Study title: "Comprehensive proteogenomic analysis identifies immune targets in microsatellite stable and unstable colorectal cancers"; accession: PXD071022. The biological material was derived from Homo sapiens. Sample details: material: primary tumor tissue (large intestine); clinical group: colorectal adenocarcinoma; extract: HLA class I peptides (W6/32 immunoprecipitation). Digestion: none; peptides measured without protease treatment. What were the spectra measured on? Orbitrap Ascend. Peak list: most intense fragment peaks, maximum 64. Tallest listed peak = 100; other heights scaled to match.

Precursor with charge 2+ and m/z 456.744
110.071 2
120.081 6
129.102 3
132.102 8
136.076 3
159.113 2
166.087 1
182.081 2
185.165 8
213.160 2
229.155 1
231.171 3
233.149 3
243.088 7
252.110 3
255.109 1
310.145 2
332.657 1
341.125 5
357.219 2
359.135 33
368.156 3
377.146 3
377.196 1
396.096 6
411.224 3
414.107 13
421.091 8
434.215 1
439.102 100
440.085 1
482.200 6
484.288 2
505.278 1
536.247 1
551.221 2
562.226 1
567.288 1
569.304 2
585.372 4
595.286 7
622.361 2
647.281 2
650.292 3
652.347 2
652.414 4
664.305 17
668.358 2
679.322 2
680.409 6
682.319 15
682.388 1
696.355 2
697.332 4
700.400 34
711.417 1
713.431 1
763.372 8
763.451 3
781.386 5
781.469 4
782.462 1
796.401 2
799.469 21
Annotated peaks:
* 132.102 = y1+ +L
* 231.171 = y2+ +V
* 682.388 = y6+
* 368.156 = b3+ +TEH
* 482.200 = b4+ +N
* 595.286 = b5+ +L
* 682.319 = b6+ +S
* 781.386 = b7+ +V
* 213.160 = y2-H2O+
* 664.305 = b6-H2O+
* 332.657 = b6-H2O++
* 763.372 = b7-H2O+
* 567.288 = a5+
* 110.071 = immonium H
Suggested sequence: TEHNLSVL (secure)
PTMs: none | Chemical formula: C39H65N11O14 | From protein: Protein mono-ADP-ribosyltransferase PARP12 (PARP12, Q9H0J9) | Species: Homo sapiens | Observed mass: 911.473 Da